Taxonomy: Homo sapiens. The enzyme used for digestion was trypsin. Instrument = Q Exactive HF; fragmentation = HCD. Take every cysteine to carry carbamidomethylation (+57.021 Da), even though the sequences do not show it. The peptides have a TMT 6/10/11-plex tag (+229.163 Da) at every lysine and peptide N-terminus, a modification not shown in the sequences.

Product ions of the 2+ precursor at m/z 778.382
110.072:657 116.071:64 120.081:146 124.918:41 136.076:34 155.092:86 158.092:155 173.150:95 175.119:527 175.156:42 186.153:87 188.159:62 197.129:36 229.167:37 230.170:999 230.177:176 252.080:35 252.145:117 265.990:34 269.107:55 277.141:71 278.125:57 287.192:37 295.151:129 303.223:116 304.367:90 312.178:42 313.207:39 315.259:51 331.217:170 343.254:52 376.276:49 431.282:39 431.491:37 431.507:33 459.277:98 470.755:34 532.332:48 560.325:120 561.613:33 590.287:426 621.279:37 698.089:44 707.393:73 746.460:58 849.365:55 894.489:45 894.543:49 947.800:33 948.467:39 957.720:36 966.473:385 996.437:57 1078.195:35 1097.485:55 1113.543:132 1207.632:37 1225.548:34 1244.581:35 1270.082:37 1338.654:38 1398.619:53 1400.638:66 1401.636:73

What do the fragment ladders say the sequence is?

With m/z 778.382 and charge 2+, the precursor has a neutral mass of 1554.749 Da.

Stepping through the y ions from the C-terminus, beginning from water plus a proton (19.018):
y1 175.119: +156.101 = R
y2 312.178: +137.059 = H
y4 590.287: +278.109 = possibly D + Y, or F + M (order not shown)
y? 849.365: +259.078 = residues not identified by this step
y? 996.437: +147.072 = F
y? 1097.485: +101.048 = T
y? 1225.548: +128.063 = Q
Last y -> MH+ (whole peptide): 330.21 = T with the terminal +229.16

b ladder, read from the N-terminal end, beginning with a proton (1.007):
b1 331.217: +330.210 = T with the terminal +229.16
b2 459.277: +128.060 = Q
b3 560.325: +101.048 = T
b4 707.393: +147.068 = F
b? 966.473: +259.080 = possibly C(+57.02) + V, or M + Q (order not shown)
b? 1113.543: +147.070 = F
b? 1244.581: +131.038 = M
Last b -> MH+ - H2O (whole peptide): 293.17 = possibly H + R (order not shown)

That gives TQTF<259.080>FMHR; these steps do not settle the rest.

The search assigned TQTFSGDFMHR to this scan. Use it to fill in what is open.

259.080 Da is SGD, whose residues add up to 259.080.
Total: 1554.745 Da calculated, 1554.749 Da from the precursor.

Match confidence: near certain
Fragment annotation: immonium H at 110.072, immonium F at 120.081, y1-NH3 at 158.092, y1 at 175.119, tag ion at 230.170, int(MH) at 269.107, y2-NH3 at 295.151, a1 at 303.223, y2 at 312.178, b1 at 331.217, a2 at 431.282, b2 at 459.277, a3 at 532.332, b3 at 560.325, y4 at 590.287, b4 at 707.393, y7 at 849.365, b7-H2O at 948.467, b7 at 966.473, y8 at 996.437, y9 at 1097.485, b8 at 1113.543, y10 at 1225.548, b9 at 1244.581